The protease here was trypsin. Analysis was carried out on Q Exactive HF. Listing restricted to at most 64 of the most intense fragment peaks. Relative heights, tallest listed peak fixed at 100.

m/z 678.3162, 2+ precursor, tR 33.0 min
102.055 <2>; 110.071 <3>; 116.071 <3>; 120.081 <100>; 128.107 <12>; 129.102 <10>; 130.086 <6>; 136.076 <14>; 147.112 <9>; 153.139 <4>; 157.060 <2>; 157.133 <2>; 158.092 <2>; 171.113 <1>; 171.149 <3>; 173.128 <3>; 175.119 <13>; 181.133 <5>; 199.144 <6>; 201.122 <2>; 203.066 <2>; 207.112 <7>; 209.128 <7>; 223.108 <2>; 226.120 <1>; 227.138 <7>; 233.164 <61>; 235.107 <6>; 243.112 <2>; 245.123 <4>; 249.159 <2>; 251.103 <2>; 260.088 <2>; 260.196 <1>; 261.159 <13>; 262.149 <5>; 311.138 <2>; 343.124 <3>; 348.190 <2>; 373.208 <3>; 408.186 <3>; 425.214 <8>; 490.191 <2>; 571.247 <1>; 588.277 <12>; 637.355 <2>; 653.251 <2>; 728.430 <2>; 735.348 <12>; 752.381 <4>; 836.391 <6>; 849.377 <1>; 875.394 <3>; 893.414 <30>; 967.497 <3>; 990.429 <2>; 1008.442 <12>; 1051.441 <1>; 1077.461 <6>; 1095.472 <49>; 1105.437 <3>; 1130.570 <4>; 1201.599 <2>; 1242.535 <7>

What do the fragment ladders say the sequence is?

With a charge of 2+, the precursor at m/z 678.3162 amounts to 1354.618 Da as a neutral molecule.

The y ions, taken from the C-terminus, build up from water plus a proton (19.018):
y1 175.119: +156.101 = R
y2 262.149: +87.030 = S
y3 425.214: +163.065 = Y
y4 588.277: +163.063 = Y
y5 735.348: +147.071 = F
y6 836.391: +101.043 = T
y7 893.414: +57.023 = G
y8 1008.442: +115.028 = D
y9 1095.472: +87.030 = S
y10 1242.535: +147.063 = F
The gap from the last y ion to the whole peptide (MH+) is 113.09, which corresponds to L/I

b ions: N-terminus first, starting mass one proton (1.007):
b2 261.159: +260.152 = a gap that could be F + L/I
b3 348.190: +87.031 = S

Matched to LFSDGTFYYSR, 1354.619 Da calc. Telling L from I takes more than these masses.

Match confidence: very strong, 99%
Identified fragments: 120.081: F immonium; 136.076: Y immonium; 158.092: y1-NH3; 175.119: y1; 203.066: internal-SD; 207.112: internal-FS-CO; 223.108: internal-YS-CO; 233.164: a2; 235.107: internal-FS; 245.123: y2-NH3; 251.103: internal-YS; 260.088: internal-SDG; 261.159: b2; 262.149: y2; 311.138: internal-FY; 348.190: b3; 408.186: y3-NH3; 425.214: y3; 571.247: y4-NH3; 588.277: y4; 735.348: y5; 836.391: y6; 875.394: y7-H2O; 893.414: y7; 990.429: y8-H2O; 1008.442: y8; 1077.461: y9-H2O; 1095.472: y9; 1242.535: y10